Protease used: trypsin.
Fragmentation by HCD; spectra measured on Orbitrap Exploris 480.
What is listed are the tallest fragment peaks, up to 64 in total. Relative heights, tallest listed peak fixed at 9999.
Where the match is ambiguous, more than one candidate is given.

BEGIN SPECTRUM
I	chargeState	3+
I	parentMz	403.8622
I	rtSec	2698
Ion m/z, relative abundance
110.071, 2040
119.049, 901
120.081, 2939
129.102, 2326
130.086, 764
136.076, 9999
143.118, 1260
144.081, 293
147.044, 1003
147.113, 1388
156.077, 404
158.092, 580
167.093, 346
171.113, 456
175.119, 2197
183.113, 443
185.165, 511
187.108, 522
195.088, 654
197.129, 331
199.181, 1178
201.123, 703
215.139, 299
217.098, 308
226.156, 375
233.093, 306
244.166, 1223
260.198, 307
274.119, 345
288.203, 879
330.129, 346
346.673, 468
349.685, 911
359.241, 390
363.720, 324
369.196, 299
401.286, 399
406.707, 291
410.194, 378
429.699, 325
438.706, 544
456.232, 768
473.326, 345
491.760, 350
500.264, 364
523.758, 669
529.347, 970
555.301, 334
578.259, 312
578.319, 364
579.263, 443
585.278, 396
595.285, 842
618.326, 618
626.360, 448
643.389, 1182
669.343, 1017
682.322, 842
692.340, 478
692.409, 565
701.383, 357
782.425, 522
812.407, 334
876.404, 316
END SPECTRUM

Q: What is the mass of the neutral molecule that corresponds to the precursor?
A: 1208.565 Da, from (m/z − 1.00728) × 3.

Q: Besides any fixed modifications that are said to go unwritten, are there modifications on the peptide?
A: Yes, the peptide bears oxidation on M8.

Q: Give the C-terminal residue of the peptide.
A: K, lysine.

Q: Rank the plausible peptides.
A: YGIGHSGM[Oxidation]FPK
Confidence: 0.99
Other possibilities: -

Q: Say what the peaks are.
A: 110.071: H immonium, 120.081: F immonium, 129.102: y1-H2O, 130.086: y1-NH3, 136.076: Y immonium, 143.118: int(GI-CO), 147.113: y1, 167.093: int(GH-CO), 171.113: int(GI), 195.088: int(GH), 226.156: y2-H2O, 244.166: y2, 406.707: y8-CH4SO++, 410.194: y7++, 429.699: y8-H2O++, 438.706: y8++, 491.760: y10-CH4SO++, 523.758: y10++, 578.259: y5-NH3, 595.285: y5, 618.326: y6-CH4SO, 682.322: y6, 812.407: y8-CH4SO, 876.404: y8
Probable co-eluting peptide: VDDVINVSGHR/3 at m/z 404.21, with 175.119: y1, 330.129: b3, 456.232: y4, 555.301: y5, 669.343: y6, 782.425: y7